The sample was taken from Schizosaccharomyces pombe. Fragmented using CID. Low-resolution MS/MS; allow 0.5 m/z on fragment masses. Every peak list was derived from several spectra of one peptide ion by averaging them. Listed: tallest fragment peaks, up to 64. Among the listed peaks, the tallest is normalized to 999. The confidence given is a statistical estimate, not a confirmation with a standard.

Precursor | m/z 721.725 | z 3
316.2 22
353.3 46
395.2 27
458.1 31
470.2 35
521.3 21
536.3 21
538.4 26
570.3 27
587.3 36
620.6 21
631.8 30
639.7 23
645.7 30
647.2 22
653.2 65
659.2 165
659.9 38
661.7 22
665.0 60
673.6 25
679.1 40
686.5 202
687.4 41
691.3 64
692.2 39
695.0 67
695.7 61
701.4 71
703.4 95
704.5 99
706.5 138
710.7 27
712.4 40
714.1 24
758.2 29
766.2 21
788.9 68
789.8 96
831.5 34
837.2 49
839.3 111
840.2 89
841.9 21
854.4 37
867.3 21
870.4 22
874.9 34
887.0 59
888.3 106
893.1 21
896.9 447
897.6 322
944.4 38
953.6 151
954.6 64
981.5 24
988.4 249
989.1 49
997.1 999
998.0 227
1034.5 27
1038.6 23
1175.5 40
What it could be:
#1 AVSLDTPAAVYLYLINFHR [90%]
Bonds covered: 6 of 18; Source protein: Exocyst complex component sec6 (sec6, O74846); Residues: 338-356; Species: Schizosaccharomyces pombe
Annotated peaks:
  353.3 b4-H2O
  587.3 b6
  659.2 y17-H2O+++
  686.5 y5
  687.4 y5 iso1
  788.9 y13++
  839.3 y14++
  888.3 y15-H2O++ or y15-NH3++
  896.9 y15++
  953.6 y16++
  988.4 y17-H2O++ or y17-NH3++
  997.1 y17++